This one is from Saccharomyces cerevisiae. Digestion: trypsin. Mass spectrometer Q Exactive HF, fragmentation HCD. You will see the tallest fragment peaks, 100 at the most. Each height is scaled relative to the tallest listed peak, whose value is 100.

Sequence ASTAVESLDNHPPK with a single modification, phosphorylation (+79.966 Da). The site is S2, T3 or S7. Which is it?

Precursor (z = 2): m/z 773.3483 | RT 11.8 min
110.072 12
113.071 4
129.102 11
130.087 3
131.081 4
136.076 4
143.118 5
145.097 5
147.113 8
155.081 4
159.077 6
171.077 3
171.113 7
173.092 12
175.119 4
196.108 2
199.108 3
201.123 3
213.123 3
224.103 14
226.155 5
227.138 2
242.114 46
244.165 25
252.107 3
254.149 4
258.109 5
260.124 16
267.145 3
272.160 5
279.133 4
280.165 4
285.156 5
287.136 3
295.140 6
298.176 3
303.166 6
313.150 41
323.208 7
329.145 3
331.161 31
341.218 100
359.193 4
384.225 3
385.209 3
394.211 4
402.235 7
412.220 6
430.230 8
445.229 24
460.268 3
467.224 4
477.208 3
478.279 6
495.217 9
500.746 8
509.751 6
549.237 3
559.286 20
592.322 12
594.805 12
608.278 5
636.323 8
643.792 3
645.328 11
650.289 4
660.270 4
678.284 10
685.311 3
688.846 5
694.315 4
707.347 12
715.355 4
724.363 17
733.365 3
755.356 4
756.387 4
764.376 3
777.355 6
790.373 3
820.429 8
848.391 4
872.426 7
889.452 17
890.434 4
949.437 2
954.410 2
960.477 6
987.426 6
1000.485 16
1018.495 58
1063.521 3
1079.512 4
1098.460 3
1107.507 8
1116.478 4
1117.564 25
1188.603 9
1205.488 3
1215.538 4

The modification is on S7: ASTAVES[+79.9663]LDNHPPK. b3 at 260.124, b4 at 331.161 and b5 at 430.230 can be matched with the modification on S7, but not with it on T3. The evidence from b3 at 260.124, b4 at 331.161 and b5 at 430.230 fits S7 and not S2.

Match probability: 0.99
Interpreted peaks: 110.072 Imm-H, 129.102 y1-H2O, 130.087 y1-NH3, 131.081 a2, 143.118 int. AV-CO, 145.097 int. TA-CO, 147.113 y1, 155.081 int. TA-H2O, 159.077 b2, 171.113 int. AV, 173.092 int. TA, 226.155 y2-H2O, 227.138 y2-NH3, 242.114 b3-H2O, 244.165 y2, 252.107 int. NH, 254.149 int. TAV-H2O, 260.124 b3, 272.160 int. TAV, 303.166 a4, 313.150 b4-H2O, 323.208 y3-H2O, 331.161 b4, 341.218 y3, 359.193 int. STAV, 402.235 a5, 412.220 b5-H2O, 430.230 b5, 445.229 y8-H3PO4²⁺, 460.268 y4-H2O, 478.279 y4, 509.751 y9-H3PO4²⁺, 559.286 y10-H3PO4²⁺, 592.322 y5, 594.805 y11-H3PO4²⁺, 608.278 y10²⁺, 643.792 y11²⁺, 645.328 y12-H3PO4²⁺, 685.311 y12-H2O²⁺, 688.846 y13-H3PO4²⁺, 694.315 y12²⁺, 707.347 y6, 724.363 precursor-H3PO4²⁺, 820.429 y7, 889.452 y8-H3PO4, 987.426 y8, 1018.495 y9-H3PO4, 1098.460 y9-H2O, 1107.507 b11-H3PO4, 1116.478 y9, 1117.564 y10-H3PO4, 1188.603 y11-H3PO4, 1205.488 b11, 1215.538 y10